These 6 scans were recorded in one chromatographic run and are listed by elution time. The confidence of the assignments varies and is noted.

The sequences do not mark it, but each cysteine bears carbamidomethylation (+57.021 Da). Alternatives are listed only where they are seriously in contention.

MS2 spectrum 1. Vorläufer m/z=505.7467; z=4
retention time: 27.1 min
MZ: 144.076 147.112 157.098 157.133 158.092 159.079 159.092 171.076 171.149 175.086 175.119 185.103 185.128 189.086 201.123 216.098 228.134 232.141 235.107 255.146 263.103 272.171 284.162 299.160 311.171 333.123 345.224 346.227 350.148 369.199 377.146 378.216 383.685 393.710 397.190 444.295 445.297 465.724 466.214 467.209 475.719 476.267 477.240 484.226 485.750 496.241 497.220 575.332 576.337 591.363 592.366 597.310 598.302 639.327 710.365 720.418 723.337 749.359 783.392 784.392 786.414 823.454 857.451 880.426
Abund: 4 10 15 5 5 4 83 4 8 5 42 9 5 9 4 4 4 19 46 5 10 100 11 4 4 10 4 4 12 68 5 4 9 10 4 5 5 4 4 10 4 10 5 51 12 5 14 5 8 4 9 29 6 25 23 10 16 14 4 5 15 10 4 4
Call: (carb)-QKLHTDDELNWLDHGR
Assignment confidence: 0.90
Also possible: none
Explained peaks:
  175.119 y_1
  232.141 y_2
  369.199 y_3
  185.103 y_3(2+)
  484.226 y_4
  597.310 y_5
  299.160 y_5(2+)
  783.392 y_6
  158.092 y_1-NH3
  466.214 y_4-H2O
  383.685 y_6-NH3(2+)
  749.359 b_6-NH3
  497.220 b_8-NH3(2+)
  144.076 a_1
  272.171 a_2
  228.134 int(LN)
  159.092 immonium W

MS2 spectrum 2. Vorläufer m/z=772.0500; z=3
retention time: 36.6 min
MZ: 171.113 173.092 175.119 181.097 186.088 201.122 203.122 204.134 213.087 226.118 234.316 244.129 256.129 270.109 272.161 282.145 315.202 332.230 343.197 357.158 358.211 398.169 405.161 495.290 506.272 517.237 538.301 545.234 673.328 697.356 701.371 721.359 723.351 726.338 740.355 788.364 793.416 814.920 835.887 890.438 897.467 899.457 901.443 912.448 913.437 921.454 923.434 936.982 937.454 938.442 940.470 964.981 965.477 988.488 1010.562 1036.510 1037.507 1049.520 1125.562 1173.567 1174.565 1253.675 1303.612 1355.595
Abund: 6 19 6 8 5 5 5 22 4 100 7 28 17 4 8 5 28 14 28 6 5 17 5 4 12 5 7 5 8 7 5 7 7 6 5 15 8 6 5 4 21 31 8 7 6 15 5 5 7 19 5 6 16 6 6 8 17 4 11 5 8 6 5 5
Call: (carb)-ATAVMPDGQFKDISLSDYKGK
Assignment confidence: 0.98
Also possible: none
Explained peaks:
  204.134 y_2
  332.230 y_3
  495.290 y_4
  697.356 y_6
  897.467 y_8
  1010.562 y_9
  1125.562 y_10
  1253.675 y_11
  793.416 y_14(2+)
  899.457 y_16(2+)
  964.981 y_17(2+)
  517.237 b_5
  315.202 y_3-NH3
  890.438 y_16-H2O(2+)
  901.443 b_17-H2O(2+)
  270.109 int(PDG)
  272.161 int(TAV)
  398.169 int(PDGQ)
  545.234 int(PDGQF)
  673.328 int(PDGQFK)

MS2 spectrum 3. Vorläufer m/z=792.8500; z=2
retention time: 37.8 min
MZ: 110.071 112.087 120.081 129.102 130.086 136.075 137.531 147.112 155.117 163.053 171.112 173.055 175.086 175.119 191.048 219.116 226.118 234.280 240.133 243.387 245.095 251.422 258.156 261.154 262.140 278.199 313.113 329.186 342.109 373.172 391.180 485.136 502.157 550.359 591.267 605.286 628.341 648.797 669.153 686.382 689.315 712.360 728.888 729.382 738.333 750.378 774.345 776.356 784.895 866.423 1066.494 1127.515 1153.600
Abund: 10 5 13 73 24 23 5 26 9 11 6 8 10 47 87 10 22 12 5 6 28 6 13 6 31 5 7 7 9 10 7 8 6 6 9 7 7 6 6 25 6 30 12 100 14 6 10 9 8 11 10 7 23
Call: (carb)-M(ox)VNDAEKFAEEDK
Assignment confidence: 0.99
Also possible: none
Explained peaks:
  147.112 y_1
  262.140 y_2
  391.180 y_3
  591.267 y_5
  738.333 y_6
  866.423 y_7
  1066.494 y_9
  191.048 b_1
  129.102 y_1-H2O
  130.086 y_1-NH3
  373.172 y_3-H2O
  689.315 y_12-NH3(2+)
  226.118 b_2-CH4SO
  502.157 b_4-NH3
  163.053 a_1
  120.081 immonium F

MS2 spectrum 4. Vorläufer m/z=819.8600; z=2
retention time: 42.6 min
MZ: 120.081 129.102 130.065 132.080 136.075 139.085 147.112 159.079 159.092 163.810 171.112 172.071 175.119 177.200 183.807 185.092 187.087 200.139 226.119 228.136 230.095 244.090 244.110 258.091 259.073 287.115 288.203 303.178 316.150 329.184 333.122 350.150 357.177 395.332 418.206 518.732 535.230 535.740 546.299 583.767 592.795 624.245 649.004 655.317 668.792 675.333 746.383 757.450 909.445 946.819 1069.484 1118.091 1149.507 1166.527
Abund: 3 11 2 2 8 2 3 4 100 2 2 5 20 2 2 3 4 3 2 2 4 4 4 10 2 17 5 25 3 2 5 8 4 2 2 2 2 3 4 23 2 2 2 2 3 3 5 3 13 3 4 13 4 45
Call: (carb)-GWWPCYAEKDGAR
Assignment confidence: 0.99
Also possible: none
Explained peaks:
  175.119 y_1
  303.178 y_3
  418.206 y_4
  546.299 y_5
  675.333 y_6
  746.383 y_7
  909.445 y_8
  1069.484 y_9
  1166.527 y_10
  583.767 y_10(2+)
  287.115 b_2
  1149.507 y_10-NH3
  230.095 int(PC-CO)
  258.091 int(PC)
  329.184 int(AEK)
  136.075 immonium Y
  159.092 immonium W

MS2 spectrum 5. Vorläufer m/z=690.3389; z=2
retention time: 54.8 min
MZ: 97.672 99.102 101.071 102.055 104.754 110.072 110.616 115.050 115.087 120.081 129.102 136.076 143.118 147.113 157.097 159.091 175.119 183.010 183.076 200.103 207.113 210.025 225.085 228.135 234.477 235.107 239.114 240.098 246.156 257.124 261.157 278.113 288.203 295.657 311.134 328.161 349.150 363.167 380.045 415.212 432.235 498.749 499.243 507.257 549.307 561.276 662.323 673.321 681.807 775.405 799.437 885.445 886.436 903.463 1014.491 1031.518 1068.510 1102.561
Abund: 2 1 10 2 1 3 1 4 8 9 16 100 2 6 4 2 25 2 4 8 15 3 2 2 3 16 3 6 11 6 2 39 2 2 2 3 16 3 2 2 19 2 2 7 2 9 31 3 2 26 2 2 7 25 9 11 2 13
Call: (carb)-AYAQQLTEWAR
Assignment confidence: 0.99
Also possible: none
Explained peaks:
  175.119 y_1
  246.156 y_2
  432.235 y_3
  561.276 y_4
  662.323 y_5
  775.405 y_6
  903.463 y_7
  1031.518 y_8
  1102.561 y_9
  115.050 b_1
  278.113 b_2
  349.150 b_3
  415.212 y_3-NH3
  886.436 y_7-NH3
  1014.491 y_8-NH3
  507.257 y_8-H2O(2+)
  200.103 int(AQ)
  207.113 int(YA-CO)
  235.107 int(YA)
  257.124 int(QQ)
  328.161 int(AQQ)
  363.167 int(YAQ)
  101.071 immonium Q
  102.055 immonium E
  136.076 immonium Y
  159.091 immonium W

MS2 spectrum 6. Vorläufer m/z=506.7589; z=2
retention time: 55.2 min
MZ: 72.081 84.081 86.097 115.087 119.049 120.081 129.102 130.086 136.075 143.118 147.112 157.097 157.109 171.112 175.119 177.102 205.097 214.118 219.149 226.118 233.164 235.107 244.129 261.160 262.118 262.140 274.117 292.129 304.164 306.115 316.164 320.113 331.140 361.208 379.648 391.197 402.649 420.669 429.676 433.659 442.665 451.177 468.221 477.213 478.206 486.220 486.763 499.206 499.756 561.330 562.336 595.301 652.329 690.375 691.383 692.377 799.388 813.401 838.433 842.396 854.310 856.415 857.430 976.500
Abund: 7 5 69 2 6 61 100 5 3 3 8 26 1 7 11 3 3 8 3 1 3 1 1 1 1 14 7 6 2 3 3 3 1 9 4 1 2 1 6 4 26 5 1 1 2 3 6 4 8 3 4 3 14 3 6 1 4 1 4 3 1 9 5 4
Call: (carb)-IGFGSFVDK
Assignment confidence: 0.75
Also possible: (carb)-LGFGSFVDK (0.25)
The sequence fits with Ile and with Leu.
Explained peaks (first sequence):
  147.112 y_1
  262.140 y_2
  361.208 y_3
  595.301 y_5
  652.329 y_6
  799.388 y_7
  856.415 y_8
  157.097 b_1
  214.118 b_2
  130.086 y_1-NH3
  244.129 y_2-H2O
  391.197 y_7-H2O(2+)
  129.102 a_1
  177.102 int(GF-CO)
  205.097 int(GF)
  235.107 int(SF)
  262.118 int(GFG)
  274.117 int(FGS-H2O)
  292.129 int(FGS)
  72.081 immonium V
  84.081 immonium K-NH3
  86.097 immonium L/I
  120.081 immonium F

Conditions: The sample is from Homo sapiens. Conditions of this sample: material: lung tissue; clinical group: lung squamous cell carcinoma tumor; method: label-free LC-MS/MS, Q Exactive, basic reversed-phase fractionation; fraction: bRPLC fraction 09. Digestion was done with trypsin. Peptides were fragmented with HCD.